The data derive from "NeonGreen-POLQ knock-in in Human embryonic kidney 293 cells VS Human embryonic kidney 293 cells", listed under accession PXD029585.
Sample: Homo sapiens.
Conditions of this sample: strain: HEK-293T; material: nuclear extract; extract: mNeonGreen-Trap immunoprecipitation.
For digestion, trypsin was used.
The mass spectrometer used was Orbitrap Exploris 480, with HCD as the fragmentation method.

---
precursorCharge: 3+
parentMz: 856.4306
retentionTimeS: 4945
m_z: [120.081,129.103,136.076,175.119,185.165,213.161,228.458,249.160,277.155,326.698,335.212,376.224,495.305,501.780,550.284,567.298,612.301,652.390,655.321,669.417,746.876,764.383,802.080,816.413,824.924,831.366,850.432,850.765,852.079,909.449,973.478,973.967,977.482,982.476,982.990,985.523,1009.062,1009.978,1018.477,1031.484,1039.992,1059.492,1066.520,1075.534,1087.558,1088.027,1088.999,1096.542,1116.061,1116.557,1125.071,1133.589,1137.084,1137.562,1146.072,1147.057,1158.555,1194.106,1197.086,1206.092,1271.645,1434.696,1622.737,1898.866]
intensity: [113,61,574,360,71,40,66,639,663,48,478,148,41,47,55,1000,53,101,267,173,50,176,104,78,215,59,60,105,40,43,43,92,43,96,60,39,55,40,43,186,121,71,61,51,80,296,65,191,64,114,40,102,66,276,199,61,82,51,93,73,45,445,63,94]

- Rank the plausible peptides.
  YLVLDEADRMLDMGFEPQIRR
Match probability: 0.99

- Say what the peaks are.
  immonium F: 120.081
immonium Y: 136.076
y1: 175.119
internal LV-CO: 185.165
internal LV: 213.161
a2: 249.160
b2: 277.155
y5-NH3++: 326.698
y5++: 335.212
b3: 376.224
internal PQIR: 495.305
y8++: 501.780
y9++: 567.298
y5-NH3: 652.390
y5: 669.417
y12++: 746.876
y19+++: 764.383
y20+++: 802.080
y13-NH3++: 816.413
y13++: 824.924
prec-H2O+++: 850.432
prec-H2O+++ iso1: 850.765
y15-NH3++: 909.449
y16-H2O++: 973.478
y16-NH3++: 973.967
y16++: 982.476
y8-NH3: 985.523
y17-NH3++: 1031.484
y17++: 1039.992
b9: 1075.534
y18-NH3++: 1088.027
y18++: 1096.542
y9-NH3: 1116.557
y9: 1133.589
y19-NH3++: 1137.562
y19++: 1146.072
y20-NH3++: 1194.106
b20++: 1197.086
b12: 1434.696
b16: 1898.866